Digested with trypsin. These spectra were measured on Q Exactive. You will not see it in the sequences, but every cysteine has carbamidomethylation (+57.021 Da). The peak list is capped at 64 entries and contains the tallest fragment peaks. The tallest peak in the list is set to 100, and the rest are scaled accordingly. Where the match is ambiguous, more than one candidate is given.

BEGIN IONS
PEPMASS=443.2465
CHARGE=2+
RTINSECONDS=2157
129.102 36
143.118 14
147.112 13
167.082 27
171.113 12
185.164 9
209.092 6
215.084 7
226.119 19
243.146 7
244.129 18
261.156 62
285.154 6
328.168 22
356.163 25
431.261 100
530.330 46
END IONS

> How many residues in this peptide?
It contains 8 residues.

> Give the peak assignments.
| m/z | ion |
|---|---|
| 147.112 | y(1) |
| 261.156 | y(2) |
| 431.261 | y(4) |
| 530.330 | y(5) |
| 356.163 | b(3) |
| 129.102 | y(1)-H2O |
| 243.146 | y(2)-H2O |
| 244.129 | y(2)-NH3 |
| 215.084 | a(2) |
| 328.168 | a(3) |
| 143.118 | int GI-CO |
| 171.113 | int GI |
| 285.154 | int GIN |

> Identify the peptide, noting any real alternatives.
1) [Gln->pyro-Glu]-QMIVGINK, probability 0.99